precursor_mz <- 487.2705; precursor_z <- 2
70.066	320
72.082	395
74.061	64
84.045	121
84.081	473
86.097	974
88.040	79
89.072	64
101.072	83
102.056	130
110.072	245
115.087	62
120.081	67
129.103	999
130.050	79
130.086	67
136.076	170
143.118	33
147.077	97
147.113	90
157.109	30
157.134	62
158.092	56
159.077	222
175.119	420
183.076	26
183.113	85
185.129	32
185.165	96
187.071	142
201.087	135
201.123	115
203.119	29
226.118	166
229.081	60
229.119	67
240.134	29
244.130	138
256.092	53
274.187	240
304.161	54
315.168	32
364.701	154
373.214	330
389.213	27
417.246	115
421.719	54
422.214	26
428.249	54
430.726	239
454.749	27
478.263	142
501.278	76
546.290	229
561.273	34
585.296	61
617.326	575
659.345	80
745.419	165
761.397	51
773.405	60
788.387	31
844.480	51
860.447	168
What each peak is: y1 +R at 175.119, y2 +E at 304.161, y3 +L at 417.246, y4 +E at 546.290, y5 +A at 617.326, y6 +K at 745.419, y6++ at 373.214, y7 +D at 860.447, y7++ at 430.726, b2 +LD at 229.119, b4 +KA at 428.249, y1-H2O at 157.109, y1-NH3 at 158.092, y6-NH3++ at 364.701, y7-H2O++ at 421.719, y7-NH3++ at 422.214, a2 at 201.123, precursor-H2O++ at 478.263, int. AE-H2O at 183.076, int. AE at 201.087, int. DK at 244.130, int. DKA at 315.168, imm E-H2O at 84.045, imm K-NH3 at 84.081, imm L/I at 86.097, imm D at 88.040, imm E at 102.056
Peptide call: LDKAELER
Probability: 99%
Not ruled out: n/a
Intensity explained: 53%
Bonds covered: 7 of 7
Source protein: Peptidase, M16 (Pitrilysin) family (MXAN_2091, Q1DAK3)
Protein positions: 167-174

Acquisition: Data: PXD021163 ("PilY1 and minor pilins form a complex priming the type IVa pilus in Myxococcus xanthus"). Sampled organism(s): Myxococcus xanthus DK 1622. Cells lysed in 2% SLS at 95 °C, reduced (TCEP), alkylated (iodoacetamide), acetone precipitated, trypsin digested, C18 desalted; nanoLC C18 120 min gradient on Q Exactive Plus, data-dependent MS/MS, label-free quantification (iBAQ). Conditions of this sample: strain: DK1622 derivative. Protease used: trypsin.